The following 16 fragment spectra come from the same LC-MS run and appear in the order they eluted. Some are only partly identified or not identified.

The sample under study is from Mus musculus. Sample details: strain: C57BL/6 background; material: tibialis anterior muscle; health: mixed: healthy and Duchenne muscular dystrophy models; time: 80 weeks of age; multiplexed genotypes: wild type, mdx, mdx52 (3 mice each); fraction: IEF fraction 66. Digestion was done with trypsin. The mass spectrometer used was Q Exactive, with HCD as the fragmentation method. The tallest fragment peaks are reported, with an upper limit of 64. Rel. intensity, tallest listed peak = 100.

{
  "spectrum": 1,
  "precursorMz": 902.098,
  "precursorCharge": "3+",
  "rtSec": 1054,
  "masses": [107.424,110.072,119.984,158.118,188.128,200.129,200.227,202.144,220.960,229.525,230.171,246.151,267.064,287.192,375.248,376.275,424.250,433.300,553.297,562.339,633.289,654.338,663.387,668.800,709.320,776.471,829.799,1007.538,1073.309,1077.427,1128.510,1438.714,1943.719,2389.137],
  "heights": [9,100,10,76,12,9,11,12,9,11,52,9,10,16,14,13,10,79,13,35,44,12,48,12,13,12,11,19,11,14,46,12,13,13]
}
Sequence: [TMT6plex]-GHETSGNTDHSTENAC[Carbamidomethyl]LTEGK[TMT6plex] via the M+1 peak
Confidence in the match: 0.99
Could also be: nothing close
Assigned peaks: 110.072 is immonium H, 433.300 is y2, 230.171 is tag ion, 663.387 is y4, 1128.510 is b9, 633.289 is b10^2, 562.339 is y3, 1007.538 is y7, 287.192 is b1, 376.275 is y1, 553.297 is b3, 1438.714 is y11, 776.471 is y5, 654.338 is b4, 424.250 is b2

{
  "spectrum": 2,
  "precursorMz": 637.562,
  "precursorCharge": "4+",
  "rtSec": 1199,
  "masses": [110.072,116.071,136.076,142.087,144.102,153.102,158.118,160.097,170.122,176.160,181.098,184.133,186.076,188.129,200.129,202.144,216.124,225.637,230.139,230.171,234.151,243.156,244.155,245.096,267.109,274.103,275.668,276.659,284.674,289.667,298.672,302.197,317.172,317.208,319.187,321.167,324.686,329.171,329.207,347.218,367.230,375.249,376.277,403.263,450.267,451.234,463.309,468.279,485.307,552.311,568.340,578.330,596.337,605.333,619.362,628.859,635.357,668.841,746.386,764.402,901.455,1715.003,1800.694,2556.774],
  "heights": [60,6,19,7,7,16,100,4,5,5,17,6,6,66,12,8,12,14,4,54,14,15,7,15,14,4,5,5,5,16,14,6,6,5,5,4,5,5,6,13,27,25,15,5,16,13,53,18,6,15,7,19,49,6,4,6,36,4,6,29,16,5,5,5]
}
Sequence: [TMT6plex]-HTQPM[Oxidation]EQN[Deamidated]GTYLHEGDSK[TMT6plex]
Confidence in the match: 0.85
Could also be: none of these (confidence 0.15)
Assigned peaks: 110.072 is immonium H, 230.171 is tag ion, 463.309 is y2, 596.337 is b3, 635.357 is y4, 764.402 is y5, 367.230 is b1, 136.076 is immonium Y, 468.279 is b2, 450.267 is b2-H2O, 901.455 is y6, 245.096 is int. PM[Oxidation], 376.277 is y1, 267.109 is int. HE, 225.637 is b2-H2O^2, 298.672 is b3^2, 451.234 is y6^2, 568.340 is a3, 746.386 is y5-H2O, 274.103 is int. N[Deamidated]GT

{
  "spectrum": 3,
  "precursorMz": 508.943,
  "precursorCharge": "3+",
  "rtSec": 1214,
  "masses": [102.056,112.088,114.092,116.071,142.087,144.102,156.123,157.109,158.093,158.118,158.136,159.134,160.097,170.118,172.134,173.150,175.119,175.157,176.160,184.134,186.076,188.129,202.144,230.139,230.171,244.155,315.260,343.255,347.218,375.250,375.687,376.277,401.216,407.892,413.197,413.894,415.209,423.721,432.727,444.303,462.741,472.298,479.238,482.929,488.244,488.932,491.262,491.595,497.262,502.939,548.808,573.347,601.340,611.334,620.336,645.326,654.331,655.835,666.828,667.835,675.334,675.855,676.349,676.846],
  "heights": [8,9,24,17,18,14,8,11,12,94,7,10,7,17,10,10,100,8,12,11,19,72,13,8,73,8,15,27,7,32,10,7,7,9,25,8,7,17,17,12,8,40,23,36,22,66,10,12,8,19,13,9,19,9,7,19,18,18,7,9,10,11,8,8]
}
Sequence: no reliable match

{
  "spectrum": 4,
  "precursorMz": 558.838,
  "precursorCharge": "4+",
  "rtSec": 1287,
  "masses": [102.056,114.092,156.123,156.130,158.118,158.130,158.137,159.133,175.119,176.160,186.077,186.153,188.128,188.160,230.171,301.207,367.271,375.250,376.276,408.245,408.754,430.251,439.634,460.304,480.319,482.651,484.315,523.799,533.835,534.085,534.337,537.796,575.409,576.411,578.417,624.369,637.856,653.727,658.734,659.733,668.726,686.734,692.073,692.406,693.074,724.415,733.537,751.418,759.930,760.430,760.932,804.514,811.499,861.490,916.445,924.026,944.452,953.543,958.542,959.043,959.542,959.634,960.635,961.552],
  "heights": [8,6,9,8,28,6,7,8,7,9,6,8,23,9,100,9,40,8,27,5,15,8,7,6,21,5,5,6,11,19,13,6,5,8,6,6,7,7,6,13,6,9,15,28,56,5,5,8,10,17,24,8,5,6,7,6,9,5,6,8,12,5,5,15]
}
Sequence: [TMT6plex]-AEK[Succinyl]EEK[TMT6plex]PEK[TMT6plex]K[TMT6plex]
Confidence in the match: 0.90
Could also be: nothing close
Assigned peaks: 230.171 is tag ion, 367.271 is y2^2, 376.276 is y1, 480.319 is y4^2, 301.207 is b1, 102.056 is immonium E, 430.251 is b2, 439.634 is y5^3, 916.445 is b5, 482.651 is y6^3, 733.537 is y2, 960.635 is y4+i, 959.634 is y4

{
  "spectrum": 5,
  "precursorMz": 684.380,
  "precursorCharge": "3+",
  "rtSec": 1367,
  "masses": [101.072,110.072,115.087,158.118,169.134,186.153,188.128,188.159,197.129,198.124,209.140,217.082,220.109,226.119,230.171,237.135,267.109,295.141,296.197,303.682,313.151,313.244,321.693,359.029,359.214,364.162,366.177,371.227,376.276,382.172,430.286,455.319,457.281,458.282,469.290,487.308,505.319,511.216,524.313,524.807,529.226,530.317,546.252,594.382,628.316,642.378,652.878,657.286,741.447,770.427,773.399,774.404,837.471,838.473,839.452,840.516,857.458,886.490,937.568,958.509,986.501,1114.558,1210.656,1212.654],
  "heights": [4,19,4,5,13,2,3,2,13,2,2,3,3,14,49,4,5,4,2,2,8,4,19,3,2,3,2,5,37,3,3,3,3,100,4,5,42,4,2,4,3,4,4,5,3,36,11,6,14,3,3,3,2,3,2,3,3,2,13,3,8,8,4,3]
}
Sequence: [TMT6plex]-K[Succinyl]PQSSEQPVVHEK[TMT6plex]
Confidence in the match: 0.90
Could also be: nothing close
Assigned peaks: 458.282 is b1, 230.171 is tag ion, 505.319 is y2, 376.276 is y1, 642.378 is y3, 321.693 is y3^2, 110.072 is immonium H, 741.447 is y4, 226.119 is int. PQ, 169.134 is int. PV-CO, 937.568 is y6, 197.129 is int. PV, 986.501 is b6, 313.151 is int. PQS, 1114.558 is b7, 657.286 is int. PQSSEQ, 371.227 is y4^2, 487.308 is y2-H2O, 267.109 is int. HE, 469.290 is y6^2, 237.135 is int. VH, 101.072 is immonium Q, 524.807 is y7-NH3^2, 295.141 is int. PQS-H2O, 770.427 is b4, 430.286 is a1, 217.082 is int. SE, 857.458 is b5, 529.226 is int. PQSSE, 958.509 is a6, 840.516 is y5, 296.197 is int. PVV, 366.177 is int. VHE, 839.452 is b5-H2O, 209.140 is int. VH-CO, 198.124 is int. PQ-CO, 524.313 is y7-H2O^2

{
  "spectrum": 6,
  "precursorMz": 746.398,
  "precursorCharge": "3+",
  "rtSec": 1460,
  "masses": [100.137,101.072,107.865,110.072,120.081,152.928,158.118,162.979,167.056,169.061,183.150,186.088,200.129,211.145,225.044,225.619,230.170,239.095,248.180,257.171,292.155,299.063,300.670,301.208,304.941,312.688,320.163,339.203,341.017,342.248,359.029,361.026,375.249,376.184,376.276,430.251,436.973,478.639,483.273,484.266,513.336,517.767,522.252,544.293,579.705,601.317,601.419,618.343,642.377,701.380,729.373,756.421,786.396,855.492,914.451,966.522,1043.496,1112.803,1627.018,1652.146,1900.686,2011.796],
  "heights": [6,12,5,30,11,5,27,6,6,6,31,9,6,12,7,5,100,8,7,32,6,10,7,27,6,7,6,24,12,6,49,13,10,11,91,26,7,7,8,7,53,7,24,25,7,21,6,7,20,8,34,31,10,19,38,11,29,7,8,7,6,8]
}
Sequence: [TMT6plex]-AENGQGQEPLQVNEHK[TMT6plex] via the M+1 peak
Confidence in the match: 0.99
Could also be: nothing close
Assigned peaks: 230.170 is tag ion, 376.276 is y1, 513.336 is y2, 914.451 is b7, 729.373 is b5, 257.171 is y2^2, 183.150 is int. PL-CO, 756.421 is y4, 110.072 is immonium H, 1043.496 is b8, 301.208 is b1, 430.251 is b2, 544.293 is b3, 339.203 is int. PLQ, 601.317 is b4, 642.377 is y3, 855.492 is y5, 101.072 is immonium Q, 211.145 is int. PL, 966.522 is y6-NH3, 786.396 is b6, 186.088 is int. GQ, 701.380 is a5, 483.273 is y6-H2O^2, 312.688 is y3-H2O^2

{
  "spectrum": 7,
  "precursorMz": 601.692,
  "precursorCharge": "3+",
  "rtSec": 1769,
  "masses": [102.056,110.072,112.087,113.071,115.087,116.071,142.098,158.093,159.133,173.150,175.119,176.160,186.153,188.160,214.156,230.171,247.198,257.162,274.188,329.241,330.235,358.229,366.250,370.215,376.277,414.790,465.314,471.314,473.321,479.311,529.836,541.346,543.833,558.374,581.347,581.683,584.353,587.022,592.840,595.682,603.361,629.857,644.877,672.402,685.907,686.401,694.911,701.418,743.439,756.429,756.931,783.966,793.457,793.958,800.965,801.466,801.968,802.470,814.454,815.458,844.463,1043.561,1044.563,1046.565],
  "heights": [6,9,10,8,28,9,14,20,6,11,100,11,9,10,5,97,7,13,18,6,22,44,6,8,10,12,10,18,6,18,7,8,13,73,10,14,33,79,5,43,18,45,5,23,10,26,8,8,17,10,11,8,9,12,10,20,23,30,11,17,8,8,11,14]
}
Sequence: [TMT6plex]-QLK[TMT6plex]EEDGLRVR via the M+2 peak
Confidence in the match: 0.90
Could also be: nothing close
Assigned peaks: 175.119 is y1, 230.171 is tag ion, 629.857 is b7^2, 358.229 is b1, 686.401 is b8^2, 330.235 is a1, 158.093 is y1-NH3, 274.188 is y2, 471.314 is b2, 479.311 is b4^2, 543.833 is b5^2, 257.162 is y2-NH3, 414.790 is b3^2, 112.087 is immonium R-NH3, 844.463 is y7, 102.056 is immonium E

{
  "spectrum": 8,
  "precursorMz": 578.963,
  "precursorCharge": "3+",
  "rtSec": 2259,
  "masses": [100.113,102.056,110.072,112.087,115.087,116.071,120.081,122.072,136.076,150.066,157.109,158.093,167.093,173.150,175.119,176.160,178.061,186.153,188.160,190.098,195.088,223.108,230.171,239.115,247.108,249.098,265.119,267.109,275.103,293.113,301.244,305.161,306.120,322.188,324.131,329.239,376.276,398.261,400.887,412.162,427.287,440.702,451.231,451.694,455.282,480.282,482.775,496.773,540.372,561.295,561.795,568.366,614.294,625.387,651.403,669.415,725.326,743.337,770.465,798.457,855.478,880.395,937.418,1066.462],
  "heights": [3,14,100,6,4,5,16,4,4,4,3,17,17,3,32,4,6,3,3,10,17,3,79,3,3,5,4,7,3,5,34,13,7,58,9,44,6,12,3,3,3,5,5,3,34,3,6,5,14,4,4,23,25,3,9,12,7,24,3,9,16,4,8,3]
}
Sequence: [TMT6plex]-VS[Dehydrated]GLTEGHEYEFR
Confidence in the match: 0.90
Could also be: nothing close
Assigned peaks: 110.072 is immonium H, 230.171 is tag ion, 322.188 is y2, 329.239 is b1, 455.282 is b3, 301.244 is a1, 175.119 is y1, 614.294 is y4, 743.337 is y5, 568.366 is b4, 158.093 is y1-NH3, 167.093 is int. GH-CO, 195.088 is int. GH, 120.081 is immonium F, 855.478 is b7, 540.372 is a4, 102.056 is immonium E, 305.161 is y2-NH3, 398.261 is b2, 669.415 is b5, 798.457 is b6, 324.131 is int. EGH, 651.403 is b5-H2O, 937.418 is y7, 306.120 is int. EGH-H2O, 267.109 is int. HE, 725.326 is y5-H2O, 112.087 is immonium R-NH3, 440.702 is y6^2, 451.231 is y3, 496.773 is b8^2, 249.098 is int. HE-H2O, 293.113 is int. EY, 265.119 is int. EY-CO, 880.395 is y6, 561.795 is b9^2+i, 136.076 is immonium Y, 561.295 is b9^2, 770.465 is a6, 157.109 is y1-H2O, 239.115 is int. HE-CO, 275.103 is int. EY-H2O, 1066.462 is y8, 427.287 is a3

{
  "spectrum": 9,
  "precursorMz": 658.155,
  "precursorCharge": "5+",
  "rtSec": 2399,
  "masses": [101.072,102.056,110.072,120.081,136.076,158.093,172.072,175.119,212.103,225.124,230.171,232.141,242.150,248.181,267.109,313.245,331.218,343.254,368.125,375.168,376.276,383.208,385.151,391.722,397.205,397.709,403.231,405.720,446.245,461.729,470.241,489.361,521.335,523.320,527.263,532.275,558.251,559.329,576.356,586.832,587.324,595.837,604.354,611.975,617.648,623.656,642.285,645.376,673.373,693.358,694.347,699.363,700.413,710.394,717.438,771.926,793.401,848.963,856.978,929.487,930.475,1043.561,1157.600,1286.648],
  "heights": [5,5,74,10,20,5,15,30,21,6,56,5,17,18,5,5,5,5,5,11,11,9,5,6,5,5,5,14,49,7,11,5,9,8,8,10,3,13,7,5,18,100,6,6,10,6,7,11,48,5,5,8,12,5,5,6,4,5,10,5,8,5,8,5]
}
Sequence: [TMT6plex]-TDLNHENLK[TMT6plex]GGDDLDPNYVLSSRVR via the M+1 peak
Confidence in the match: 0.90
Could also be: nothing close
Assigned peaks: 595.837 is y10^2, 110.072 is immonium H, 230.171 is tag ion, 446.245 is b2, 673.373 is b4, 175.119 is y1, 212.103 is int. PN, 136.076 is immonium Y, 587.324 is y5-NH3, 405.720 is b5^2, 559.329 is b3, 700.413 is y6-NH3, 645.376 is a4, 470.241 is b6^2, 375.168 is int. PNY, 699.363 is b15^3, 527.263 is b7^2, 461.729 is b6-NH3^2, 604.354 is y5, 397.709 is b5-NH3^2+i, 586.832 is y10-H2O^2, 331.218 is b1, 102.056 is immonium E, 397.205 is b5-NH3^2, 267.109 is int. HE, 158.093 is y1-NH3, 717.438 is y6, 793.401 is b5-NH3

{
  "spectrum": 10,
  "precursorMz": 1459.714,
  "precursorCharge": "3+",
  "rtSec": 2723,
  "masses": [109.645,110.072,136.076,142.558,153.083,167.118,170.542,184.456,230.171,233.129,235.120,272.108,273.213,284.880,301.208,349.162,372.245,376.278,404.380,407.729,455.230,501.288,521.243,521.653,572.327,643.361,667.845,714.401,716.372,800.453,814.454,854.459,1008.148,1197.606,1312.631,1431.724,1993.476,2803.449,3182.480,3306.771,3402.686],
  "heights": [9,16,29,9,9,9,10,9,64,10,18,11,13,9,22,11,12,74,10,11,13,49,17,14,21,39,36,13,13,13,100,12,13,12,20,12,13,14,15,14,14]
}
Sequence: [TMT6plex]-AAEAAASAYYNP[Oxidation]GNPHNVYMPTSQPPPPPYYPPEDK[TMT6plex] via the M+1 peak
Confidence in the match: 0.50
Could also be: [TMT6plex]-AAEAAASAYYNPGNPHNVYM[Oxidation]PTSQPPPPPYYPPEDK[TMT6plex] via the M+1 peak (confidence 0.25); none of these (confidence 0.25)
The peaks do not settle the modification site.
Assigned peaks (best match): 814.454 is y5, 376.278 is y1, 230.171 is tag ion, 501.288 is b3, 643.361 is b5, 667.845 is y9^2, 136.076 is immonium Y, 301.208 is b1, 572.327 is b4, 1312.631 is b11, 235.120 is int. PH, 521.243 is int. PPYY, 110.072 is immonium H, 716.372 is y10^2, 714.401 is b6, 273.213 is a1, 455.230 is int. PPPY, 1431.724 is y10, 372.245 is b2, 854.459 is b8-H2O, 407.729 is y5^2, 349.162 is int. NPH

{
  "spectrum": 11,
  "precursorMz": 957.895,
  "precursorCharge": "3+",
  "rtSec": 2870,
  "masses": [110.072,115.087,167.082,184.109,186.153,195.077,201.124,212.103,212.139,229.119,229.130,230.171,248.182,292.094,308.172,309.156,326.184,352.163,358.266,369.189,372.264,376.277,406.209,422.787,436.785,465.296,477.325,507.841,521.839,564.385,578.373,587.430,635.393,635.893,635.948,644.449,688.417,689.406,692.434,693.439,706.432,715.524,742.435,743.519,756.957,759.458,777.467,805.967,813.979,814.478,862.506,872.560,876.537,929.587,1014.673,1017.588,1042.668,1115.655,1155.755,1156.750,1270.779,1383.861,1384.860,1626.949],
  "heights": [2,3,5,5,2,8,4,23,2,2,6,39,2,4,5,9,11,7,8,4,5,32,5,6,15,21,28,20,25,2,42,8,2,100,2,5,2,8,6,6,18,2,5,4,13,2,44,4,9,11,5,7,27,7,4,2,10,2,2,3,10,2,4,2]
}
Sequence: [TMT6plex]-K[TMT6plex]GVEGLIDIENPN[Deamidated]RVAQTTK[TMT6plex] via the M+1 peak
Confidence in the match: 0.65
Could also be: [TMT6plex]-K[TMT6plex]GVEGLIDIENPNRVAQTTK[TMT6plex] via the M+2 peak (confidence 0.20)
Deamidation and a 13C precursor both add about 1 Da.
Assigned peaks (best match): 635.893 is b8^2, 777.467 is y5, 578.373 is y3, 230.171 is tag ion, 376.277 is y1, 477.325 is y2, 876.537 is y6, 521.839 is b6^2, 212.103 is int. NP, 465.296 is b5^2, 706.432 is y4, 436.785 is b4^2, 756.957 is b10^2, 814.478 is b11^2+i, 1270.779 is b8, 1042.668 is b6, 813.979 is b11^2, 358.266 is y1-H2O, 689.406 is y4-NH3, 587.430 is b1, 929.587 is b5, 872.560 is b4, 692.434 is b9^2, 644.449 is b2, 184.109 is int. NP-CO, 862.506 is b12^2, 372.264 is b3^2, 369.189 is int. PN[Deamidated]R, 743.519 is b3, 1384.860 is b9+i, 1014.673 is a6, 201.124 is int. VE-CO, 1156.750 is b7+i, 715.524 is a3, 1383.861 is b9, 1626.949 is b11, 688.417 is y4-H2O, 759.458 is y5-H2O, 1155.755 is b7, 229.119 is int. VE

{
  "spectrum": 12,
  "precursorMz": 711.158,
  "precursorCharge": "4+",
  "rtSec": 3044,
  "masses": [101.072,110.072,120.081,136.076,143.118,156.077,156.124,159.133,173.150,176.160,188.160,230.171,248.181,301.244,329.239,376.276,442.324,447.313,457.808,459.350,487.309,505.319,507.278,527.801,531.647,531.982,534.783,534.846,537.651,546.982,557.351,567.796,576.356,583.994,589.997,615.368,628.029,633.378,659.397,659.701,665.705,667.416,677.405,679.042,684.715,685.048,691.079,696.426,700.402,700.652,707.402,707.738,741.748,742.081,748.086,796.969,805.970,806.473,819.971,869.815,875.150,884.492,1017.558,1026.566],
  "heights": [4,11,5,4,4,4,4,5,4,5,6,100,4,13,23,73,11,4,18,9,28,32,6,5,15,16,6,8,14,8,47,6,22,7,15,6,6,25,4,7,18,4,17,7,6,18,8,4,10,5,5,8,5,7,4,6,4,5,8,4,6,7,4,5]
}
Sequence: no confident match

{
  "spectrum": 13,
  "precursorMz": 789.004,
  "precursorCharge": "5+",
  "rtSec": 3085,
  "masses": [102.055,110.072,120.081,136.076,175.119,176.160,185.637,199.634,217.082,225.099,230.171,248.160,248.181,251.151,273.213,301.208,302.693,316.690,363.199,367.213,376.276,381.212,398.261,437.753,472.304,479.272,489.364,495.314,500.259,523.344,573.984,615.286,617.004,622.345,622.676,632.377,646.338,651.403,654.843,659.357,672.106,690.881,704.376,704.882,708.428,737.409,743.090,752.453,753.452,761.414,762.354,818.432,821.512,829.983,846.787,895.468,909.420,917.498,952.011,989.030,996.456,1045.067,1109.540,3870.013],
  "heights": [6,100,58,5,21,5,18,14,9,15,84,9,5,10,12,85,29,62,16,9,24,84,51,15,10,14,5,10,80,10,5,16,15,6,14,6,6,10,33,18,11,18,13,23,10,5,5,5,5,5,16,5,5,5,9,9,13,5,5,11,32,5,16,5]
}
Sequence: [TMT6plex]-APPHELTEEEK[TMT6plex]QQILHSEEFLSFFDHSTR via the M+1 peak
Confidence in the match: 0.45
Could also be: [TMT6plex]-APPHELTEEEK[TMT6plex]QQ[Deamidated]ILHSEEFLSFFDHSTR (confidence 0.20); [TMT6plex]-APPHELTEEEK[TMT6plex]Q[Deamidated]QILHSEEFLSFFDHSTR (confidence 0.20); none of these (confidence 0.15)
Assigned peaks (best match): 110.072 is immonium H, 301.208 is b1, 230.171 is tag ion, 381.212 is b5^2, 500.259 is y4, 316.690 is b4^2, 120.081 is immonium F, 398.261 is b2, 996.456 is y8, 175.119 is y1, 659.357 is b13^3, 615.286 is y5, 1109.540 is y9, 762.354 is y6, 363.199 is y3, 225.099 is int. HS, 437.753 is b6^2, 479.272 is b7-H2O^2, 909.420 is y7, 273.213 is a1, 495.314 is b3, 251.151 is int. LH, 895.468 is b19^3, 217.082 is int. SE, 632.377 is b4, 102.055 is immonium E, 761.414 is b5, 1045.067 is b14^2, 573.984 is b11^3

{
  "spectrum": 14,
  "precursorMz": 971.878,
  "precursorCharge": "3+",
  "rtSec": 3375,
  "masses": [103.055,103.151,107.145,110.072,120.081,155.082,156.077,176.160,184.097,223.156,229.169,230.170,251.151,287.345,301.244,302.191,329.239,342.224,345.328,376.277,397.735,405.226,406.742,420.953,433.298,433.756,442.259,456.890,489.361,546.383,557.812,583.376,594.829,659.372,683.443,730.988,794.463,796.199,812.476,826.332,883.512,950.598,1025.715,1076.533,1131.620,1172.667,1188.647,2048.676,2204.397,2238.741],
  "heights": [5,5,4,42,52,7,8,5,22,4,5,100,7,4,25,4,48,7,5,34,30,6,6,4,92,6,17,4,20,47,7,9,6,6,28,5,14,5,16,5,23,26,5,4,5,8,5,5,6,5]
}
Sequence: [TMT6plex]-VPASK[Succinyl]AFTGFIVEADTPGIHIGK[TMT6plex]
Confidence in the match: 0.40
Could also be: none of these (confidence 0.60)
Assigned peaks: 230.170 is tag ion, 433.298 is y2, 120.081 is immonium F, 329.239 is b1, 546.383 is y3, 110.072 is immonium H, 376.277 is y1, 397.735 is b5-H2O^2, 683.443 is y4, 950.598 is y7, 301.244 is a1, 883.512 is b6, 442.259 is b6^2, 812.476 is b5, 794.463 is b5-H2O, 155.082 is int. PG, 251.151 is int. IH, 342.224 is y4^2, 405.226 is int. PGIH, 594.829 is b9^2, 406.742 is b5^2, 1131.620 is b8, 1188.647 is b9, 223.156 is int. IH-CO

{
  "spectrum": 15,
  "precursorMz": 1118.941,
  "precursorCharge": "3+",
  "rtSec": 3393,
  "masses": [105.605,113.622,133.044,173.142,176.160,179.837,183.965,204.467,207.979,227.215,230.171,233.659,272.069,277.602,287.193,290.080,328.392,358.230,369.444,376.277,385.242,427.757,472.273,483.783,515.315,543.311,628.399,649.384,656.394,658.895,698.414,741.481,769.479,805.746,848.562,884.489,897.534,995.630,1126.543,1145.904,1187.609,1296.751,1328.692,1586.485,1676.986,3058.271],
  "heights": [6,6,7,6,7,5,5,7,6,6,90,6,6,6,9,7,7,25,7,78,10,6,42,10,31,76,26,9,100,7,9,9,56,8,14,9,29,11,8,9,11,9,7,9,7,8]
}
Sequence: [TMT6plex]-GANALLQC[Carbamidomethyl]EIAGTGPFEVNWFK[TMT6plex]DK[TMT6plex] via the M+2 peak
Confidence in the match: 0.85
Could also be: none of these (confidence 0.15)
Assigned peaks: 656.394 is b5, 230.171 is tag ion, 376.277 is y1, 543.311 is b4, 769.479 is b6, 472.273 is b3, 515.315 is a4, 897.534 is b7, 628.399 is a5, 358.230 is b2, 848.562 is y3, 995.630 is y4, 287.193 is b1, 884.489 is y10^2, 741.481 is a6, 290.080 is int. C[Carbamidomethyl]E, 133.044 is immonium C(cam), 272.069 is int. C[Carbamidomethyl]E-H2O

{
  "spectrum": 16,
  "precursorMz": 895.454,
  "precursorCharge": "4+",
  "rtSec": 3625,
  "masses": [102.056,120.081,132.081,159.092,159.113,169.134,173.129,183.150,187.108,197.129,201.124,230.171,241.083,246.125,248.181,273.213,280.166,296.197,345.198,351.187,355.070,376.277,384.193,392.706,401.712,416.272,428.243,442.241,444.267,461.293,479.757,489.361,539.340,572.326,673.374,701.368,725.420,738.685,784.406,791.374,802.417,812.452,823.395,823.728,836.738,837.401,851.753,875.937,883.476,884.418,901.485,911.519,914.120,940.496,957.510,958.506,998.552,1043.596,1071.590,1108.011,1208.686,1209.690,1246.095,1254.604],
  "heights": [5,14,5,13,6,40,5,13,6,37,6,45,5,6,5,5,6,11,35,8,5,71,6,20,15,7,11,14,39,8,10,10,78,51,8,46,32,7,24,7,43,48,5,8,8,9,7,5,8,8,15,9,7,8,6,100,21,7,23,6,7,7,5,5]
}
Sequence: [TMT6plex]-DVQETVGLPVVFEC[Carbamidomethyl]AVSGSEPISVSWYK[TMT6plex] + a calcium ion in place of two protons (+37.947 Da) (site open)
Confidence in the match: 0.90
Could also be: nothing close
Assigned peaks: 958.506 is b7, 539.340 is y2, 376.277 is y1, 572.326 is b3, 812.452 is y4, 701.368 is b4, 230.171 is tag ion, 802.417 is b5, 169.134 is int. PV-CO, 444.267 is b2, 197.129 is int. PV, 345.198 is b1, 725.420 is y3, 784.406 is b5-H2O, 1071.590 is b8, 998.552 is y6, 901.485 is b6, 120.081 is immonium F, 159.092 is immonium W, 296.197 is int. PVV, 911.519 is y5, 883.476 is b6-H2O, 673.374 is a4, 940.496 is b7-H2O, 416.272 is a2, 1209.690 is y8+i, 1208.686 is y8, 1043.596 is a8, 187.108 is int. VS, 159.113 is int. VS-CO, 201.124 is int. TV, 1246.095 is y20-NH3^2, 1254.604 is y20^2, 102.056 is immonium E, 173.129 is int. TV-CO